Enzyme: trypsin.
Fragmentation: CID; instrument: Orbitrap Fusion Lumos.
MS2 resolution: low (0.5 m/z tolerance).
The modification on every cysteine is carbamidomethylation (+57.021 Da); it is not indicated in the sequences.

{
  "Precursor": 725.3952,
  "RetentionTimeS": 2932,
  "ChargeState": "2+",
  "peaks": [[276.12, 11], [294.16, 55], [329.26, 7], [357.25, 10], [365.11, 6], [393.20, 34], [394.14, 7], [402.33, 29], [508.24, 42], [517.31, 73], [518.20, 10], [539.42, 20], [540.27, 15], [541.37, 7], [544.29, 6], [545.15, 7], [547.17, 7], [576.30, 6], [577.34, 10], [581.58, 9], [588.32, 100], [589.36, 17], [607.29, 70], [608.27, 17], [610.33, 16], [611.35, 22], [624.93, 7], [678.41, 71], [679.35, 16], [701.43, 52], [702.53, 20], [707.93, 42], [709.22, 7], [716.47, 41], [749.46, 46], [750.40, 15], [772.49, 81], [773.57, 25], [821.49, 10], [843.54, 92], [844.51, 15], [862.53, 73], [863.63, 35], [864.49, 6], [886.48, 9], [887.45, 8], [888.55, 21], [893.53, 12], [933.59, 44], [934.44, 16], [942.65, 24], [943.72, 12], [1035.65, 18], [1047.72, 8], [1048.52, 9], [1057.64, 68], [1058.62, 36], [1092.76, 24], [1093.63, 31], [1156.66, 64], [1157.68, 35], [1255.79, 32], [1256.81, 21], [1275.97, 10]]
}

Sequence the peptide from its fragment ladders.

The precursor, m/z 725.3952 with charge state 2+, has neutral mass 1448.776 Da.

From a start of water plus a proton (19.018), the y ions read from the C-terminal end:
y ion 402.33: +383.31 = unidentified residues
y ion 517.31: +114.98 = D
y ion 588.32: +71.01 = A
y ion 701.43: +113.11 = L/I
y ion 772.49: +71.06 = A
y ion 843.54: +71.05 = A
y ion 942.65: +99.11 = V
y ion 1057.64: +114.99 = D
y ion 1156.66: +99.02 = V
y ion 1255.79: +99.13 = V
From the last y ion to the whole peptide (MH+): 193.99 = possibly G + H, or P + P

We read the b series from the N-terminus, starting from a proton (1.007):
b ion 294.16: +293.15 = possibly H + R
b ion 393.20: +99.04 = V
b ion 508.24: +115.04 = D
b ion 607.29: +99.05 = V
b ion 678.41: +71.12 = A
b ion 749.46: +71.05 = A
b ion 862.53: +113.07 = L/I
b ion 933.59: +71.06 = A
b ion 1048.52: +114.93 = D
How far from the last b ion to MH+ minus water? 383.25 = unidentified residues

That gives [gap 193.99]VVDVAALAD[gap 383.31]; these steps do not settle the rest. I and L are not distinguished.

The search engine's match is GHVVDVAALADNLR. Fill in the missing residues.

The gap of 193.99 is GH, calculated 194.080.
The gap of 383.31 is NLR, calculated 383.228.
Total: 1448.774 Da calculated, 1448.776 Da from the precursor.

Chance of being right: 0.99
Matched peaks: 588.32 = y5, 843.54 = y8, 772.49 = y7, 517.31 = y4, 862.53 = b9, 678.41 = b7, 607.29 = b6, 1057.64 = y10, 1156.66 = y11, 294.16 = b3, 701.43 = y6, 749.46 = b8, 933.59 = b10, 508.24 = b5, 716.47 = parent-18(2+), 1058.62 = y10 13C, 1157.68 = y11 13C, 863.63 = b9 13C, 393.20 = b4, 1255.79 = y12, 402.33 = y3, 773.57 = y7 13C, 942.65 = y9, 1256.81 = y12 13C, 702.53 = y6 13C, 608.27 = b6 13C, 679.35 = b7 13C, 934.44 = b10 13C, 750.40 = b8 13C, 943.72 = y9 13C, 276.12 = b3-18, 518.20 = y4 13C, 1048.52 = b11, 394.14 = b4 13C